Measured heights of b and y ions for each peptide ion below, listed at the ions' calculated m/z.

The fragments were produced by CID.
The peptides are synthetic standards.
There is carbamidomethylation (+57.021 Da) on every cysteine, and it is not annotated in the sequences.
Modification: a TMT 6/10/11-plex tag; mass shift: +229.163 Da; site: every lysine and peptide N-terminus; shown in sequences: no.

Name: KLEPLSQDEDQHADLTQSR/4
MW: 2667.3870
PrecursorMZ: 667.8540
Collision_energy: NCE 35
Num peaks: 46
262.1510 2 y2
294.2177 4 b1++
350.7597 5 b2++
390.2096 5 y3
415.2810 51 b3++
433.8690 3 y11+++
463.8074 3 b4++
464.2358 34 y8++
472.2113 1 y12+++
491.2572 18 y4
520.3494 33 b5++
528.2651 18 y9++
563.8654 10 b6++
581.6028 2 y15+++
585.7785 12 y10++
587.4281 3 b1
604.3413 31 y5
613.9538 4 y16+++
627.0036 56 b12+++
627.8947 15 b7++
650.2998 21 y11++
650.6826 56 b13+++
656.9680 5 y17+++
685.4082 56 b8++
689.0249 48 b14+++
700.5121 2 b2
707.8133 2 y12++
719.3682 45 y6
726.7196 8 b15+++
749.9295 29 b9++
760.4022 4 b16+++
771.8426 2 y13++
790.4053 56 y7
803.0884 2 b17+++
807.4430 100 b10++
815.3586 9 y14++
829.5547 11 b3
832.0991 3 b18+++
871.4723 44 b11++
871.9006 47 y15++
920.4270 30 y16++
927.4643 12 y8
975.5203 1 b13++
1039.6915 2 b5
1055.5228 2 y9
1170.5498 2 y10

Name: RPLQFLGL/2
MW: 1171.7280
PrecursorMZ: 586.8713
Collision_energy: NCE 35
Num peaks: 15
189.1234 5 y2
302.2074 2 y3
362.7370 7 b4++
386.2713 20 b1
436.2712 33 b5++
449.2758 35 y4
492.8132 94 b6++
521.3240 100 b7++
577.3344 6 y5
596.4081 3 b3
724.4667 9 b4
787.4713 4 y7
871.5352 11 b5
984.6192 11 b6
1041.6406 9 b7

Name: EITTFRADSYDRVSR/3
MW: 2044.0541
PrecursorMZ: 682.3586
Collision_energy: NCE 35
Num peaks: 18
359.2128 4 b1
361.2194 8 y3
441.7250 12 y7++
489.2845 8 b6++
517.3205 20 y4
524.8030 4 b7++
573.3445 8 b3
582.3165 100 b8++
612.8076 4 y10++
625.8326 4 b9++
632.3475 12 y5
707.3642 4 b10++
764.8777 72 b11++
843.9315 8 y14++
882.4428 12 y7
892.4625 4 b13++
935.9785 44 b14++
1163.6259 4 b8

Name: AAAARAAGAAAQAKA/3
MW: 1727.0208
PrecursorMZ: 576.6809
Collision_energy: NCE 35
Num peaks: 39
301.2073 22 b1
323.7079 3 y4++
335.7135 1 b5++
359.2265 1 y5++
371.2321 36 b6++
372.2444 25 b2
406.7506 7 b7++
430.2636 3 y7++
435.2614 3 b8++
443.2816 24 b3
447.3128 45 y2
458.7743 3 y8++
470.7799 13 b9++
506.2985 18 b10++
514.3187 37 b4
518.3500 62 y3
529.8114 8 y10++
541.8170 31 b11++
605.8463 38 b12++
607.8620 9 y11++
641.3649 15 b13++
643.3806 14 y12++
646.4086 40 y4
670.4198 6 b5
678.8991 24 y13++
714.4177 100 y14++
717.4457 99 y5
741.4569 49 b6
788.4828 41 y6
812.4940 4 b7
869.5154 1 b8
916.5413 15 y8
940.5526 2 b9
987.5784 20 y9
1011.5897 4 b10
1058.6156 1 y10
1082.6268 5 b11
1210.6854 5 b12
1281.7225 5 b13

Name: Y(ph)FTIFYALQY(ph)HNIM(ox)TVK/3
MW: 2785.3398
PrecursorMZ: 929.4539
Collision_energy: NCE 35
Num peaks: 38
376.2757 35 y1
418.7593 3 y5++
473.1999 8 b1
475.3441 8 y2
475.7808 2 y6++
544.3102 5 y7++
576.3918 14 y3
620.2683 7 b2
665.8250 7 y8++
721.3160 12 b3
723.4272 14 y4
729.8543 9 y9++
786.3964 16 y10++
821.9149 13 y11++
834.4000 30 b4
836.5113 15 y5
903.4466 100 y12++
918.9037 6 b11++
950.5542 14 y6
975.9252 16 b12++
976.9808 22 y13++
981.4684 20 b5
1032.4672 24 b13++
1033.5228 6 y14++
1084.0466 6 y15++
1087.6132 13 y7
1105.9849 5 b14++
1144.5317 15 b6
1156.5087 5 b15++
1157.5808 6 y16++
1206.0430 5 b16++
1215.5688 23 b7
1328.6530 15 b8
1330.6428 6 y8
1456.7115 8 b9
1458.7014 8 y9
1571.7854 1 y10
1699.7412 8 b10

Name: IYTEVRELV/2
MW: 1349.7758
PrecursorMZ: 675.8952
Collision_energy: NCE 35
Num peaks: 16
231.1703 4 y2
343.2543 22 b1
360.2129 2 y3
496.2923 17 b6++
506.3176 13 b2
516.3140 8 y4
560.8137 37 b7++
607.3653 9 b3
615.3824 100 y5
617.3557 43 b8++
736.4079 91 b4
744.4250 4 y6
835.4763 14 b5
845.4727 11 y7
991.5774 1 b6
1008.5360 41 y8